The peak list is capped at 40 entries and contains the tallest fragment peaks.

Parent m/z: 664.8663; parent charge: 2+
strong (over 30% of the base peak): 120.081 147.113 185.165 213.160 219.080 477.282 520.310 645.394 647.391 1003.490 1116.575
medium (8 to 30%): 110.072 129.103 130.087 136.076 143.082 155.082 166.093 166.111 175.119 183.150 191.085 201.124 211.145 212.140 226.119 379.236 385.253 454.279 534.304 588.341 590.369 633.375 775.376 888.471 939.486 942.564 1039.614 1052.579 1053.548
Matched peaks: y1 at 175.119; a2 at 185.165; b2 at 213.160; y3 at 385.253; y6 at 775.376; y7 at 888.471; y8-CH4SO at 939.486; y8 at 1003.490; y9-CH4SO at 1052.579; y9 at 1116.575
Best hit: VLLDLDM(ox)QPIR
Confidence: 0.99
Mods: oxidation on M7; Precursor mass error: +0.8 ppm; Bonds covered: 6 of 10; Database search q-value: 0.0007; Taxon: Gallus gallus

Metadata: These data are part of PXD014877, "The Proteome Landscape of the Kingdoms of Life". Sample details: organism: Gallus gallus; fraction: high-pH fraction 7. The peptides come from proteins digested with trypsin. Spectra were recorded on Q Exactive using HCD fragmentation.